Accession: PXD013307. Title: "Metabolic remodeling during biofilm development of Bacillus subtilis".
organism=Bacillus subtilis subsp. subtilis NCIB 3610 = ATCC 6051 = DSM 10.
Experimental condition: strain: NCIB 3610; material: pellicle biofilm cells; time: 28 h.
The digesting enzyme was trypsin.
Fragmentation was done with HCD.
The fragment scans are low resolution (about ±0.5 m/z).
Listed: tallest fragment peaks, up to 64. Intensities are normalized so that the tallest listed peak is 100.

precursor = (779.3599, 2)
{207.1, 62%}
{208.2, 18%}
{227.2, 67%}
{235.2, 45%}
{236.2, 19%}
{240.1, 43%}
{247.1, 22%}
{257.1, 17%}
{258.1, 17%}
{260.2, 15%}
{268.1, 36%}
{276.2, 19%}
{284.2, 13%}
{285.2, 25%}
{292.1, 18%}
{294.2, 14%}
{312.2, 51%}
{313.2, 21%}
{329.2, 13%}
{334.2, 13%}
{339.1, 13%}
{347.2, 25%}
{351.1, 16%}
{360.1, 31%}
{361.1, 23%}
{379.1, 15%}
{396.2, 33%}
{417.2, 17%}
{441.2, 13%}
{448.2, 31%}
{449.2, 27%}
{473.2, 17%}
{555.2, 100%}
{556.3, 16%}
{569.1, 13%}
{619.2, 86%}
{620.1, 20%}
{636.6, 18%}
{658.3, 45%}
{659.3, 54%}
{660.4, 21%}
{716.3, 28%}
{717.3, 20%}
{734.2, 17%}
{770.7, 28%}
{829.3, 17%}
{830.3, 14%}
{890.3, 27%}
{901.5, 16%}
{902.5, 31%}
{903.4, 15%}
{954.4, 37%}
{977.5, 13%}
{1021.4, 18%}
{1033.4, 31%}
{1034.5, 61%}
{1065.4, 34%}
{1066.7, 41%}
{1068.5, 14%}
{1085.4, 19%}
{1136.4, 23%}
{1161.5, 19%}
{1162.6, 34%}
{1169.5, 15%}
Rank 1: ILMDMGYDPM[+15.9949]VTR (99%)
Monoisotopic mass: 1556.7037 Da
Error: +1.0 ppm
Cleavages seen: 6 of 12
Observed mass: 1556.705 Da
Stretches of unproven order: M3-D4, G6-Y7, P9-V11, T12-R13
Explained peaks: 227.2 = b2, 258.1 = y2-H2O, 276.2 = y2, 473.2 = b4, 619.2 = y5, 620.1 = y5 13C, 716.3 = y6-H2O, 734.2 = y6, 954.4 = y8, 1085.4 = y9